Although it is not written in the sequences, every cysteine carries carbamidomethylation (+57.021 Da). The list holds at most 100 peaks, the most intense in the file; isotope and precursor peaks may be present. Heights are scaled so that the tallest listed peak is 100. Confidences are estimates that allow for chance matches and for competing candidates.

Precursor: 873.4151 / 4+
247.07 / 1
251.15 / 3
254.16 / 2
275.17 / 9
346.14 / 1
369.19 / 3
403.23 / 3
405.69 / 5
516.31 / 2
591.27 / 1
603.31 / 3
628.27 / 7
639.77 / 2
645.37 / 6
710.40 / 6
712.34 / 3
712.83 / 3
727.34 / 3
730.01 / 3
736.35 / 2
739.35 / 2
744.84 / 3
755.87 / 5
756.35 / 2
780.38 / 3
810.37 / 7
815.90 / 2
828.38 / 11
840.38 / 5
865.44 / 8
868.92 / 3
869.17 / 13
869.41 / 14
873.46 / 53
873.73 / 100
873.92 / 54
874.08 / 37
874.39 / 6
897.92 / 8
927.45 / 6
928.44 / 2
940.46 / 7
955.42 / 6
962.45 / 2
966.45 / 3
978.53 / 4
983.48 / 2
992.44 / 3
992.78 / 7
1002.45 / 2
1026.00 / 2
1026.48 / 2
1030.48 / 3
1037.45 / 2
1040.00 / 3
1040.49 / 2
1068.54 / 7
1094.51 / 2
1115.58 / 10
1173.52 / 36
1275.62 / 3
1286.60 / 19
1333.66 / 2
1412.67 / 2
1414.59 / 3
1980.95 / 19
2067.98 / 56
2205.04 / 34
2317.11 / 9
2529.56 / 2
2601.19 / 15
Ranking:
  RPDSGDVTVMDLHSGGVAHFHCHLGYELQGAK (very high, 99%)
Elemental formula: C150H228N46O47S2 | Calculated mass: 3489.6306 Da | Intensity explained: 48% | Order not fixed by the main ion series: R1-P2, S4-D6, M10-D11, G16-A18, G25-Y26, G30-K32
Ion assignments: 275.17 (y3); 403.23 (y4); 516.31 (y5); 645.37 (y6); 865.44 (y8); 978.53 (y9); 1115.58 (y10); 1275.62 (y11); 1412.67 (y12); 780.38 (y13²⁺); 962.45 (y17²⁺); 1980.95 (y18); 2067.98 (y19); 2205.04 (y20); 254.16 (b2); 369.19 (b3); 628.27 (b6); 727.34 (b7); 828.38 (b8); 927.45 (b9); 1173.52 (b11); 1286.60 (b12); 712.34 (b13²⁺); 755.87 (b14²⁺); 897.92 (b18²⁺); 966.45 (b19²⁺); 1040.00 (b20²⁺); 739.35 (b21³⁺); 992.44 (b27³⁺); 840.38 (y14-NH3²⁺); 1026.00 (y19-NH3²⁺); 1094.51 (y20-NH3²⁺); 810.37 (b8-H2O); 405.69 (b8-H2O²⁺); 868.92 (precursor-H2O⁴⁺); 869.17 (precursor-NH3⁴⁺); 247.07 (int. MD); 251.15 (int. LH); 346.14 (int. VMD); 992.78 (b27³⁺ iso1)

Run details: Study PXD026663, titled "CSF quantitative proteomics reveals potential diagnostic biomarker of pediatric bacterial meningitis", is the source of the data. Organism: Homo sapiens. Label-free proteomics of cerebrospinal fluid from children with bacterial meningitis, viral meningitis and non-infected hospital controls. The aim is to find proteins that distinguish bacterial meningitis from the other groups as diagnostic biomarkers. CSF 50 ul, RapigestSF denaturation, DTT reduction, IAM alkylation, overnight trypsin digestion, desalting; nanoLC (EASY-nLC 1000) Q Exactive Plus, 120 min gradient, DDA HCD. The sample: material: cerebrospinal fluid. Protease for the digest: trypsin. Where isotope peaks gave a fragment's charge, it was converted to its singly charged m/z.